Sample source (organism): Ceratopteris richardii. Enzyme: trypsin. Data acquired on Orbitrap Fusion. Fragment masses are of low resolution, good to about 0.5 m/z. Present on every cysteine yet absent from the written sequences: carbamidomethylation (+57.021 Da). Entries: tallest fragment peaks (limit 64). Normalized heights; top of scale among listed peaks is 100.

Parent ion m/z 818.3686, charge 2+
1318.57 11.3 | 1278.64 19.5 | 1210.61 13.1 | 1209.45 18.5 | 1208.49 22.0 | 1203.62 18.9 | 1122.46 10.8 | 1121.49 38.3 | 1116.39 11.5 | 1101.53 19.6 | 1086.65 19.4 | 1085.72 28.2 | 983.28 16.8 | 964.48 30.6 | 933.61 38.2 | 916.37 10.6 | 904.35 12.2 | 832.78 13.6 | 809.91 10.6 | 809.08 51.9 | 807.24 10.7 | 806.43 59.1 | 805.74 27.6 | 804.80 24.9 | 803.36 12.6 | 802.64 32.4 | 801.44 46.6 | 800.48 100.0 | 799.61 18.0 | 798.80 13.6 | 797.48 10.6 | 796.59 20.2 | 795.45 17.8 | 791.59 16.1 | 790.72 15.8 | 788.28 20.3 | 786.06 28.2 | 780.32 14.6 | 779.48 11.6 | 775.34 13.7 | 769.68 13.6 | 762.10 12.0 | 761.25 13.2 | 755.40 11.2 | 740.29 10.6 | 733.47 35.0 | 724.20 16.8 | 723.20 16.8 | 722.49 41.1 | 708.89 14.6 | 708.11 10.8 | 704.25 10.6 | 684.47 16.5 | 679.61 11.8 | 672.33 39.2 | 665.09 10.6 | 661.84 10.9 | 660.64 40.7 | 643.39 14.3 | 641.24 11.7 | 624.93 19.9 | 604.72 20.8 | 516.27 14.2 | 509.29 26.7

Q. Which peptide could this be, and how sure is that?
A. VAFDSDSLEYGGYGR
Assignment confidence: very high, 99%

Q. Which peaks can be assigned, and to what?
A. 509.29 (y5), 672.33 (y6), 801.44 (y7), 1203.62 (y11), 1318.57 (y12), 733.47 (y13++), 722.49 (b7), 964.48 (b9), 704.25 (b7-H2O), 809.08 (precursor-H2O++)

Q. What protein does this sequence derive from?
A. 1,4-alpha-glucan branching enzyme (KP509_05G081300, A0A8T2UNB4), residues 707 to 721.